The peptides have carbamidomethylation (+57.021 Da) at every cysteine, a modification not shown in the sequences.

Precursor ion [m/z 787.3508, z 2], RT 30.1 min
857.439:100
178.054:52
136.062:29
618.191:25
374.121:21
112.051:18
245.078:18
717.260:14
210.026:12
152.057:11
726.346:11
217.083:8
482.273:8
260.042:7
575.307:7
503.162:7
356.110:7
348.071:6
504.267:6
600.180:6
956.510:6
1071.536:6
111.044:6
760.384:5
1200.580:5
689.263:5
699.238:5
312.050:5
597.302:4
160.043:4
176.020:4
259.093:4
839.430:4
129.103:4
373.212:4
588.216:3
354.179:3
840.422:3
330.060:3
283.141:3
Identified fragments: 504.267 [y4], 575.307 [y5 +A], 760.384 [y7 +GQ], 857.439 [y8 +P], 956.510 [y9 +V], 1071.536 [y10 +D], 1200.580 [y11 +E], 245.078 [b2 +DE], 374.121 [b3 +E], 503.162 [b4 +E], 618.191 [b5 +D], 717.260 [b6 +V], 839.430 [y8-H2O], 356.110 [b3-H2O], 600.180 [b5-H2O], 217.083 [a2], 689.263 [a6], 259.093 [internal-EE], 283.141 [internal-PGQ], 354.179 [internal-PGQA], 482.273 [internal-PGQAK], 597.302 [internal-PGQAKD]
Sequences that fit:
1. DEEEDVPGQAKDEL (confident, 99%)
Explained intensity: 59% | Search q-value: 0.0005 | Species: Homo sapiens | Observed mass: 1572.687 Da | Residues whose order the peaks leave open: D1-E2, G8-Q9, K11-L14

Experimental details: Origin (species): Homo sapiens. Recorded for this sample: genotype: PCSK2 knockout. Proteolysis was carried out with trypsin. Acquisition was done on Orbitrap Exploris 480.